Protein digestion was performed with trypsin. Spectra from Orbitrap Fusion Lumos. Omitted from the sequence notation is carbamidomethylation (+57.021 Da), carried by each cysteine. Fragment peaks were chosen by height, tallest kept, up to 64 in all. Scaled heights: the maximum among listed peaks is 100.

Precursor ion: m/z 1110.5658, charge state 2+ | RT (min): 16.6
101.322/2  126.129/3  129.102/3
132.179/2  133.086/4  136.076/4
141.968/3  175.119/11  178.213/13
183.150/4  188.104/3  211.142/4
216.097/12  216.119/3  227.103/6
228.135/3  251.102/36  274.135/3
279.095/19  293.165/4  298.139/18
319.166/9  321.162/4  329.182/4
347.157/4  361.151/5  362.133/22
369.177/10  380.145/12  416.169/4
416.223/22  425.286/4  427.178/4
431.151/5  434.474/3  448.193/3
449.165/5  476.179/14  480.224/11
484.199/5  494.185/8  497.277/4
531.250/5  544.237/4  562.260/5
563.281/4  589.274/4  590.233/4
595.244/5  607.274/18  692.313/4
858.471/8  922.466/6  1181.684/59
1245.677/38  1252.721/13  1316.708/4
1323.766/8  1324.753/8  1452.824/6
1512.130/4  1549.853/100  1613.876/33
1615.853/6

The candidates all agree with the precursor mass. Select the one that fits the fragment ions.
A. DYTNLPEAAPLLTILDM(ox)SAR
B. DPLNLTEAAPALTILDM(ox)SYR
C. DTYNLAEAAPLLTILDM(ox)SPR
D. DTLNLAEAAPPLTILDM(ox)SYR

Candidate A: DYTNLPEAAPLLTILDM(ox)SAR. Totals of matched b and y ions: 11 for A, 1 for B, 5 for C and 1 for D.

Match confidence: secure, 99%
Identified fragments: 136.076 [Y immonium]; 175.119 [y1]; 251.102 [a2]; 279.095 [b2]; 298.139 [internal PEA]; 329.182 [internal TNL]; 362.133 [b3-H2O]; 369.177 [internal PEAA]; 380.145 [b3]; 416.223 [y4-CH4SO]; 476.179 [b4-H2O]; 480.224 [y4]; 494.185 [b4]; 531.250 [y5-CH4SO]; 595.244 [y5]; 607.274 [b5]; 858.471 [y8-CH4SO]; 922.466 [y8]; 1181.684 [y11-CH4SO]; 1245.677 [y11]; 1252.721 [y12-CH4SO]; 1316.708 [y12]; 1323.766 [y13-CH4SO]; 1549.853 [y15-CH4SO]; 1613.876 [y15]